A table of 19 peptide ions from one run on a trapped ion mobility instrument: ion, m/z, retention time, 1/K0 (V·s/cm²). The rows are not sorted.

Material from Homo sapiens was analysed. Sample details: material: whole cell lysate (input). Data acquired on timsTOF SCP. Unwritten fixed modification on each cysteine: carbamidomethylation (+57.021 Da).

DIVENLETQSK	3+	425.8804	29.2	0.714
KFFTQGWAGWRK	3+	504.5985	32.8	0.794
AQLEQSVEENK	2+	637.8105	15.4	0.949
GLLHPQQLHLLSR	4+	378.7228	34.4	0.727
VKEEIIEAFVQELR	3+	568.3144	52.5	0.813
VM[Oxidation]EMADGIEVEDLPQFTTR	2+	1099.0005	44.5	1.210
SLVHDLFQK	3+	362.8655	32.9	0.707
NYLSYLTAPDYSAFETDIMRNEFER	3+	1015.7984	57.4	1.060
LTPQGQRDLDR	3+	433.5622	13.0	0.722
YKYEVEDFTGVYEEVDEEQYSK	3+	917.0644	41.9	0.995
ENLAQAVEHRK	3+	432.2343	16.3	0.715
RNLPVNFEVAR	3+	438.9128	30.7	0.756
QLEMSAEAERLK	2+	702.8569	24.9	1.039
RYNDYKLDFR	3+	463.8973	24.5	0.795
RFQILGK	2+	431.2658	24.5	0.789
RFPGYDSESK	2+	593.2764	15.9	0.890
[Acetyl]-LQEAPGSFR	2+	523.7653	28.3	0.842
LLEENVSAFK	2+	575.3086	31.5	0.897
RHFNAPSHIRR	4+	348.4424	11.2	0.695